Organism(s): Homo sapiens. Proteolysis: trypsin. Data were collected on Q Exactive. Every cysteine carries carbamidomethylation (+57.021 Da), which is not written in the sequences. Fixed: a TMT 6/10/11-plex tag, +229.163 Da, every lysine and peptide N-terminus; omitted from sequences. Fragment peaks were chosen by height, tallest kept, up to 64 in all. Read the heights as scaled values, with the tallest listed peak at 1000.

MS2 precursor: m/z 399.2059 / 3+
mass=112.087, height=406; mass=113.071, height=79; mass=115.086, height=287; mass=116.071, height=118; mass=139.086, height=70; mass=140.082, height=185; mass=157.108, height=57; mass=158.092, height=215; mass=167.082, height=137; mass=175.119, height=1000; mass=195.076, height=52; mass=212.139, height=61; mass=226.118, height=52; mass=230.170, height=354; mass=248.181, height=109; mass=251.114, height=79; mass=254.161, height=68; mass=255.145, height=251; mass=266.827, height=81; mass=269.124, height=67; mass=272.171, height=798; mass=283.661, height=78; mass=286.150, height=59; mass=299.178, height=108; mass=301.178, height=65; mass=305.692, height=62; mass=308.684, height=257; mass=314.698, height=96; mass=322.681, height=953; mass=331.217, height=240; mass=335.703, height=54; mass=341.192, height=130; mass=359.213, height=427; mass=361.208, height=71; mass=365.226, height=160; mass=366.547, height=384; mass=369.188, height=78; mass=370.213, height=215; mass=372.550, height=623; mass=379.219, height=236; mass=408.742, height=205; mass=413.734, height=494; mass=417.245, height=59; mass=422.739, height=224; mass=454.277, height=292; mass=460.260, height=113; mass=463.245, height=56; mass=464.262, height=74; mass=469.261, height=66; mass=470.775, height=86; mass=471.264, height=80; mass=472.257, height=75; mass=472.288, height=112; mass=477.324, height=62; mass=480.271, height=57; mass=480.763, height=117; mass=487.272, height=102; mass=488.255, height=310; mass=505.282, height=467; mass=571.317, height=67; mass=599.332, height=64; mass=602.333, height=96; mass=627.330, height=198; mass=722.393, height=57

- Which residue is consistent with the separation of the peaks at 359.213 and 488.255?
  The residue mass of glutamate (E) is 129.043, which matches the gap of 129.042.

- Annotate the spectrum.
  112.087 is immonium R-NH3, 157.108 is y1-H2O, 158.092 is y1-NH3, 175.119 is y1, 230.170 is cleaved tag, 254.161 is y2-H2O, 255.145 is y2-NH3, 272.171 is y2, 286.150 is int(ER), 305.692 is y5-H3PO4²⁺, 322.681 is b3²⁺, 331.217 is a1, 341.192 is y3-H3PO4, 359.213 is b1, 366.547 is precursor-H3PO4³⁺, 379.219 is b4²⁺, 413.734 is b5-H3PO4²⁺, 454.277 is y4-H3PO4, 460.260 is a2, 488.255 is b2, 627.330 is b3-NH3

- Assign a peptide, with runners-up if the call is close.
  {"EERLS[+79.9663]PR": 0.99}

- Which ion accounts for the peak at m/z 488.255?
  Assignment for m/z 488.255: b2, i.e. the first 2 residues (EE), charge 1+.

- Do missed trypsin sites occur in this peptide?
  Missed sites: 1, after R3.

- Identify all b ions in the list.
  b1, b2, b3 and b4.

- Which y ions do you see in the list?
  y1 and y2.